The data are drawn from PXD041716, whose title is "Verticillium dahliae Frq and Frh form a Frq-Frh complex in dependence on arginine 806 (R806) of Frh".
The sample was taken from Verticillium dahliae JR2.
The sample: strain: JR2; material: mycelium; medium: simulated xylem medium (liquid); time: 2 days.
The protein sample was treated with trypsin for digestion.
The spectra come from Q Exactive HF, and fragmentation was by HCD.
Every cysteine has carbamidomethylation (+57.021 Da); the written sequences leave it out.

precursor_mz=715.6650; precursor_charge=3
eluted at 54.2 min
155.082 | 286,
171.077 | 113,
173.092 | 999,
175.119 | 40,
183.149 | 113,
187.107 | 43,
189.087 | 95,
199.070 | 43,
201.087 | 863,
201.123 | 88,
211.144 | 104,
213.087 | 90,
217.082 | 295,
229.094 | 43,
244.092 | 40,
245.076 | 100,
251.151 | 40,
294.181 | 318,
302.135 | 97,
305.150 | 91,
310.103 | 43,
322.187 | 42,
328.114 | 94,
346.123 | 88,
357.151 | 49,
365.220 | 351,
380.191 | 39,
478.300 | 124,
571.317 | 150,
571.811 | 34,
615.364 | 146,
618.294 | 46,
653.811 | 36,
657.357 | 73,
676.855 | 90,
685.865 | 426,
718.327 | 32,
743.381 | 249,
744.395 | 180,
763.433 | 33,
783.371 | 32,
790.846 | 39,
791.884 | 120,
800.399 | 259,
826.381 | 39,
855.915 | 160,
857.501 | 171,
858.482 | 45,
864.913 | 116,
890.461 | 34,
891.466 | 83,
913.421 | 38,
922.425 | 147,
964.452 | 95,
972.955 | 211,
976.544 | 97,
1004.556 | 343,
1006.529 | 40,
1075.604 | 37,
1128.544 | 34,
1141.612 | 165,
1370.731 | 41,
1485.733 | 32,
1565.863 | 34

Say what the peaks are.
173.092 a2
201.087 b2
685.865 y12(2+)
365.220 y3
1004.556 y8
294.181 y2
217.082 TD internal
800.399 y14(2+)
743.381 y13(2+)
972.955 y17(2+)
744.395 y6
857.501 y7
1141.612 y9
855.915 y15-H2O(2+)
571.317 y9(2+)
922.425 y16(2+)
615.364 y5
478.300 y4
791.884 y14-NH3(2+)
864.913 y15(2+)
245.076 DE internal
302.135 b3
189.087 TD-CO internal
964.452 y17-NH3(2+)
328.114 ETD-H2O internal
676.855 y12-H2O(2+)
346.123 ETD internal
657.357 y11(2+)
199.070 TD-H2O internal
322.187 HLA internal
1370.731 y12
251.151 HL internal
244.092 EN internal
380.191 LEH internal
913.421 y16-H2O(2+)
1485.733 y13

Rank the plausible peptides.
AETDENN(deam)GTAHFLEHLAFK, probability 0.99

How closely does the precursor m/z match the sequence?
-3.7 ppm, based on a calculated m/z of 715.6676.